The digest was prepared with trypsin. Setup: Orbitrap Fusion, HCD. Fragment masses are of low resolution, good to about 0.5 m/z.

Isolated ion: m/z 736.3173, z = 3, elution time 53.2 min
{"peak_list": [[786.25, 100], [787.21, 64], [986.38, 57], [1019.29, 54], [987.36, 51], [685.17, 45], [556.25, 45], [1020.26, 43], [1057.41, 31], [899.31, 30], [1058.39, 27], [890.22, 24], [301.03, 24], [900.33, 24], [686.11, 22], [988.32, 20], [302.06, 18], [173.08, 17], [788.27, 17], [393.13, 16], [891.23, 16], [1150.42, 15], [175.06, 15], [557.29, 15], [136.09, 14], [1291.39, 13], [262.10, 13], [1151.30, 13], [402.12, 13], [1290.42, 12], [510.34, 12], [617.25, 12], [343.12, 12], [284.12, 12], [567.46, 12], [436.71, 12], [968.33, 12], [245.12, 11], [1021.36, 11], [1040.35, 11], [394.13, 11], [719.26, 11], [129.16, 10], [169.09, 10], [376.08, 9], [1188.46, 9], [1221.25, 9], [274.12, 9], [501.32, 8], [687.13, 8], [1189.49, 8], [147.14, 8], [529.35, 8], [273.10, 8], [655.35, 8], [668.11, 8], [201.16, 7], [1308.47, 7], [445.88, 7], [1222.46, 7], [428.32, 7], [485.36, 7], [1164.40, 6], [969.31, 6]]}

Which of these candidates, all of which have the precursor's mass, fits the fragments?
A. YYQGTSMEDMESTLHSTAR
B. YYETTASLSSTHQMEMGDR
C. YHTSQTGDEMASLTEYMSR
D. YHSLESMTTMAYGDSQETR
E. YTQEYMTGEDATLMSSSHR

YHTSQTGDEMASLTEYMSR, listed as C.

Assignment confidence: confident
What each peak is:
175.06,y1
262.10,y2
393.13,y3
556.25,y4
685.17,y5
343.12,y5^2
786.25,y6
899.31,y7
986.38,y8
1057.41,y9
529.35,y9^2
1188.46,y10
301.03,b2
402.12,b3
617.25,b5
890.22,b8
445.88,b8^2
1019.29,b9
510.34,b9^2
1150.42,b10
1221.25,b11
1308.47,b12
376.08,y3-NH3
668.11,y5-NH3
968.33,y8-H2O
1040.35,y9-NH3
501.32,b9-H2O^2
1290.42,b12-H2O
1291.39,b12-NH3
273.10,a2
245.12,b4^2 or y2-NH3
557.29,y4 M+1
686.11,y5 M+1
787.21,y6 M+1
891.23,b8 M+1
1020.26,b9 M+1
1151.30,b10 M+1
1189.49,y10 M+1